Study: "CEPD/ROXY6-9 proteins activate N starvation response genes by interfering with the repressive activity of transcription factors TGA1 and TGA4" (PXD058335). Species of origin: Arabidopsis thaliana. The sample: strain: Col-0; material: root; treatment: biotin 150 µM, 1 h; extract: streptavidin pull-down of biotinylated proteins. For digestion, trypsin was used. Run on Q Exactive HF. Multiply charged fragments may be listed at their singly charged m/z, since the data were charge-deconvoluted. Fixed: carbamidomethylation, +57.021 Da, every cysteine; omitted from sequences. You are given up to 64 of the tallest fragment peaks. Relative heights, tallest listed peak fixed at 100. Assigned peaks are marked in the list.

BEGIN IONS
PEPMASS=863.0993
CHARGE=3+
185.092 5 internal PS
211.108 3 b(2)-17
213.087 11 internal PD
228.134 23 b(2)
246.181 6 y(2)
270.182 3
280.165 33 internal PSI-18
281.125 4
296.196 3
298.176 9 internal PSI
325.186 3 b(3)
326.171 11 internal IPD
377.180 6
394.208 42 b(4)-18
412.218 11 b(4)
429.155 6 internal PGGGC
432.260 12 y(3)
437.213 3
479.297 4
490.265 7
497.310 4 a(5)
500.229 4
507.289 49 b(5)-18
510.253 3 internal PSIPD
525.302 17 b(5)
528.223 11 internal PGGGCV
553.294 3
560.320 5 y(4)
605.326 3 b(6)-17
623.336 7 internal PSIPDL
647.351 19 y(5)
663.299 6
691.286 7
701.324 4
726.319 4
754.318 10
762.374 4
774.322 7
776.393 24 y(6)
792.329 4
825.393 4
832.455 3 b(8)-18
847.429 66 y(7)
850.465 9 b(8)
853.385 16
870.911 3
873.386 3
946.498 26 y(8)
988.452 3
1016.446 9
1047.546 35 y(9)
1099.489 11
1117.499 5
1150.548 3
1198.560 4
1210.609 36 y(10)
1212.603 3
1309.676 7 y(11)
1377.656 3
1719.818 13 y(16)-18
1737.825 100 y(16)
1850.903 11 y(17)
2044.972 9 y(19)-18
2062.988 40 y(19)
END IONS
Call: LNPSIPDLPGGGCVYTVAESQWVK
Chance of being right: 99%
Next best: none close
Monoisotopic mass: 2586.2788 Da
Measured neutral mass: 2586.276 Da